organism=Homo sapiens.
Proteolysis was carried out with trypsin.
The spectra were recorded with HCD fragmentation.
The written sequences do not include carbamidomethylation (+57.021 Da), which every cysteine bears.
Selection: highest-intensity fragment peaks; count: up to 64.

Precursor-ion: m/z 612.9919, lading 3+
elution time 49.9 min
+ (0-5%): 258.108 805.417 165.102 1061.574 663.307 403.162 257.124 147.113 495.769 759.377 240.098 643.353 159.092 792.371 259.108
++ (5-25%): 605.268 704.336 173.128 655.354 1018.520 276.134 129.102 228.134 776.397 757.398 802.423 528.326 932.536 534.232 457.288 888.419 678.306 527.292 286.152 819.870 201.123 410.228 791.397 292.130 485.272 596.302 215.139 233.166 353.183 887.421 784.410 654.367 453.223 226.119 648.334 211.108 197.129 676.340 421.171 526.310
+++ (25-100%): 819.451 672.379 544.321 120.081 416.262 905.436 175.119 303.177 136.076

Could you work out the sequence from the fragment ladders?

Precursor m/z = 612.9919, charge = 3+, neutral mass = 1835.954 Da.

y series from the C-terminal end, starting value H2O + H+ (19.018):
y1 175.119: +156.101 = R
y2 303.177: +128.058 = Q
y3 416.262: +113.085 = L/I
y4 544.321: +128.059 = Q
y5 672.379: +128.058 = Q
y6 819.451: +147.072 = F
y7 932.536: +113.085 = L/I
y8 1061.574: +129.038 = E
From the last y ion to the intact peptide (MH+): 775.39 = an unread stretch

b ions read from the N-terminal end; the starting point is a proton (1.007):
b2 228.134: +227.127 = a gap that could be A + R, or L/I + N, or Q + V
b4 485.272: +257.138 = a gap that could be E + K, or R + T
b5 648.334: +163.062 = Y
b6 776.397: +128.063 = Q
b7 905.436: +129.039 = E
b8 1018.520: +113.084 = L/I

Result: {227.127}{257.138}YQELFQQLQR, incomplete where a mass is shown. Leu and Ile weigh the same, so both are written L.

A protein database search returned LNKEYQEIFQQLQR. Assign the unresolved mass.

LN weighs 227.127, for the gap of 227.127.
KE weighs 257.138, for the gap of 257.138.
The peptide's calculated mass is 1835.953 Da.

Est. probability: 99%
Ion assignments:
ion	m/z
y1	175.119
y2	303.177
y3	416.262
y4	544.321
y5	672.379
y6	819.451
y6(2+)	410.228
y7	932.536
y8	1061.574
y12(2+)	805.417
b2	228.134
b4	485.272
b5	648.334
b6	776.397
b7	905.436
b7(2+)	453.223
b8	1018.520
y2-NH3	286.152
y4-H2O	526.310
y4-NH3	527.292
y5-NH3	655.354
y6-NH3	802.423
b2-NH3	211.108
b7-H2O	887.421
QE-H2O internal	240.098
QQ internal	257.124
QE internal	258.108
FQ internal	276.134
YQ internal	292.130
EYQ-H2O internal	403.162
EYQ internal	421.171
immonium F	120.081
immonium Y	136.076